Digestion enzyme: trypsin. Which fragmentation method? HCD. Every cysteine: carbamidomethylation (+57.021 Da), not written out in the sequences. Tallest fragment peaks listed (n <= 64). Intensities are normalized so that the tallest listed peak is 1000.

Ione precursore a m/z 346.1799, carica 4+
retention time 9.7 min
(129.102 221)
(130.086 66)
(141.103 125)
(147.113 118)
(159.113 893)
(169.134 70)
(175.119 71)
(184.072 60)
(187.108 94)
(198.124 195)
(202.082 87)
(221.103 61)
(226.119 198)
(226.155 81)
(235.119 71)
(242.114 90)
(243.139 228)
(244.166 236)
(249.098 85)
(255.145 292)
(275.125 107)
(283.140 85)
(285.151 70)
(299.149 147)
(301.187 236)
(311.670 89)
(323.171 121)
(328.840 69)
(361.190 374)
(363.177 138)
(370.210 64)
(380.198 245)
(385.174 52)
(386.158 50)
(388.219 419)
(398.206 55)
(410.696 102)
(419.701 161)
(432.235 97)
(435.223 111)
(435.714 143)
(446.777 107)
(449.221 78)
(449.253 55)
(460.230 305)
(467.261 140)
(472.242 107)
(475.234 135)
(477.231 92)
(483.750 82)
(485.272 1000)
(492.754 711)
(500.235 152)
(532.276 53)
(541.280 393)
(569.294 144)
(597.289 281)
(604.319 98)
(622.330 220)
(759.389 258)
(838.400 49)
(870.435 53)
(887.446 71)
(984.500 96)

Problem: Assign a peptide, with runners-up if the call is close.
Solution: GGSVPPQHHPSGPK (prob. 99%)

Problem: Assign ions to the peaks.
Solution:
485.272	y5
159.113	internal SV-CO
492.754	y9++
388.219	y4
541.280	y10++
361.190	y10+++
460.230	internal PPQH
597.289	internal PPQHH
759.389	y7
380.198	y7++
301.187	y3
244.166	y2
243.139	y5++
129.102	y1-H2O
622.330	y6
226.119	internal PQ
198.124	internal PQ-CO
500.235	internal PQHH
435.714	y8-NH3++
467.261	y5-H2O
363.177	internal PQH
323.171	internal PPQ
147.113	y1
435.223	y8-H2O++
275.125	internal HH
604.319	y6-H2O
984.500	y9
187.108	internal SV
242.114	internal PSG
311.670	y6++
202.082	b3
283.140	b4-H2O
483.750	y9-H2O++
226.155	y2-H2O
449.221	b9++
887.446	y8
235.119	internal HP
328.840	y9+++
130.086	y1-NH3
370.210	y4-H2O
184.072	b3-H2O
398.206	b5
532.276	y10-H2O++

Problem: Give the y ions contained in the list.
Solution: y1, y2, y3, y4, y5, y6, y7, y8, y9 and y10.

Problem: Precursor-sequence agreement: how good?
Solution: Compared with the calculated m/z (346.1797), the error amounts to +0.5 ppm.

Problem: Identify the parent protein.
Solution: Sorting nexin-18 (SNX18, Q96RF0), residues 207 to 220.